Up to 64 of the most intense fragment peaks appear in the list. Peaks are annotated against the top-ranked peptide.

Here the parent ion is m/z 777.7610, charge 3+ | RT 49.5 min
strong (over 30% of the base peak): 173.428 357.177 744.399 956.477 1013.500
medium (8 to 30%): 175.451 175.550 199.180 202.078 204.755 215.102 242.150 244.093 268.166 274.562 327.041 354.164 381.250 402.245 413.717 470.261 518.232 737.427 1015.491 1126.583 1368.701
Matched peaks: 402.245 = y3, 744.399 = y6, 956.477 = y8, 1013.500 = y9, 1126.583 = y10, 242.150 = b2, 357.177 = b3, 470.261 = b4, 244.093 = internal-QD, 268.166 = internal-LPG, 381.250 = internal-ILPG
ID: LQDILPGIINQLGPDNLDNLR
Chance of being right: 0.99
Alternative assignments: none in contention
Mods: none
Formula: C102H171N29O33
Calculated monoisotopic mass: 2330.2594 Da
Residues the ladder does not order: L1-Q2, L5-Q11, P14-D15, N16-D18, N19-R21

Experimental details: Proteolytic enzyme: trypsin. MS2 spectra: HCD, acquired on Orbitrap Fusion.